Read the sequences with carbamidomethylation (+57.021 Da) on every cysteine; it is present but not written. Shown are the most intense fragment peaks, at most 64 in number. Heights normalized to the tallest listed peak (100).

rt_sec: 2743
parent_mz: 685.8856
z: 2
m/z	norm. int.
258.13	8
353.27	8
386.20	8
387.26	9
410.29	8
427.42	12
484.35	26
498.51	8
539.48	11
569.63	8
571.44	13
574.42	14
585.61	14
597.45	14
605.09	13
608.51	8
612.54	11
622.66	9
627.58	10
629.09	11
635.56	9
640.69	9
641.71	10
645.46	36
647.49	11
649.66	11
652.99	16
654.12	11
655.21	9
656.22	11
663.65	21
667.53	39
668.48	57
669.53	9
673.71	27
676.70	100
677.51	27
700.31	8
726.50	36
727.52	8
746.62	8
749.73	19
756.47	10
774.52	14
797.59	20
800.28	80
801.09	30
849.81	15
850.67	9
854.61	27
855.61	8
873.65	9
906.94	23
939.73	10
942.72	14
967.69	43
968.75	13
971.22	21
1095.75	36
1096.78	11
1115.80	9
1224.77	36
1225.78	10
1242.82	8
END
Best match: VREIVEAGLQEK
Confidence in the match: 0.99
Molecular formula: C59H103N17O20
Calculated monoisotopic mass: 1369.7565 Da
Error: +0.1 ppm
Share of listed intensity explained: 41%
Protein: Ribonuclease J 2 (rnj2, Q99UJ7)
Protein positions: 510-521
Neutral mass: 1369.757 Da
Order not shown by the fragments: V1-R2, E3-I4
Fragment annotation:
574.42 y5
645.46 y6
774.52 y7
873.65 y8
1115.80 y10
498.51 b4
597.45 b5
726.50 b6
797.59 b7
854.61 b8
967.69 b9
1095.75 b10
1224.77 b11
387.26 y3-NH3
756.47 y7-H2O
569.63 a5
676.70 prec-H2O++
727.52 b6 iso1
855.61 b8 iso1
968.75 b9 iso1
1096.78 b10 iso1
1225.78 b11 iso1

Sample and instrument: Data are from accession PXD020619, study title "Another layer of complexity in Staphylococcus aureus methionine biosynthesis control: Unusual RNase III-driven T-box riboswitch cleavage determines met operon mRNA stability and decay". Source species: Staphylococcus aureus subsp. aureus str. Newman. The proteins underwent trypsin digestion. Fragmentation type: CID. MS2 resolution: low (0.5 m/z tolerance).